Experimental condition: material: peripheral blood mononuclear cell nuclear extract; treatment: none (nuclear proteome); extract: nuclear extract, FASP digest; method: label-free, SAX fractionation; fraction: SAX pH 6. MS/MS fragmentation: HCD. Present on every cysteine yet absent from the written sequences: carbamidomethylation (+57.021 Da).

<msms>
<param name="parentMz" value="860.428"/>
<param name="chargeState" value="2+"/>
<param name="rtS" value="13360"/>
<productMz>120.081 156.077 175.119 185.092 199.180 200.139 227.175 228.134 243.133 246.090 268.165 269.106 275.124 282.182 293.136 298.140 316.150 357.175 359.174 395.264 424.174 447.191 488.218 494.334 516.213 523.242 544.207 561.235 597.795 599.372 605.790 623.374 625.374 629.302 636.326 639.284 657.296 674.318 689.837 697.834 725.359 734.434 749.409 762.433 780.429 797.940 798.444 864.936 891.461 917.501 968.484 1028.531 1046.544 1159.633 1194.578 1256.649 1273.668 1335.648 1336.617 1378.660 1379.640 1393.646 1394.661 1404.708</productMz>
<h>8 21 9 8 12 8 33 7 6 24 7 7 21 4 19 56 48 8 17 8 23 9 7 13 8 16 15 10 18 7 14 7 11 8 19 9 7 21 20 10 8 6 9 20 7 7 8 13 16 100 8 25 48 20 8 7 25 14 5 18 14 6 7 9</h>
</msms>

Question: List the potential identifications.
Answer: {"DSIMNIEPAILVMHH": "99%"}

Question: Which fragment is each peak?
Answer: 156.077 -> y_1; 199.180 -> IL-CO internal; 200.139 -> NI-CO internal; 227.175 -> IL internal; 228.134 -> NI internal; 243.133 -> IE internal; 246.090 -> MN internal; 269.106 -> MH internal; 275.124 -> y_2-H2O; 282.182 -> PAI internal; 293.136 -> y_2; 298.140 -> b_3-H2O; 316.150 -> b_3; 357.175 -> NIE internal; 359.174 -> IMN internal; 395.264 -> PAIL internal; 424.174 -> y_3; 447.191 -> b_4; 488.218 -> MNIE internal; 494.334 -> PAILV internal; 523.242 -> y_4; 544.207 -> b_5-NH3; 561.235 -> b_5; 625.374 -> PAILVM internal; 636.326 -> y_5; 657.296 -> b_6-NH3; 674.318 -> b_6; 749.409 -> y_6; 917.501 -> y_8; 1028.531 -> y_9-H2O; 1046.544 -> y_9; 1159.633 -> y_10; 1256.649 -> y_11-NH3; 1273.668 -> y_11; 1404.708 -> y_12

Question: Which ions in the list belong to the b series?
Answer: b3, b4, b5 and b6.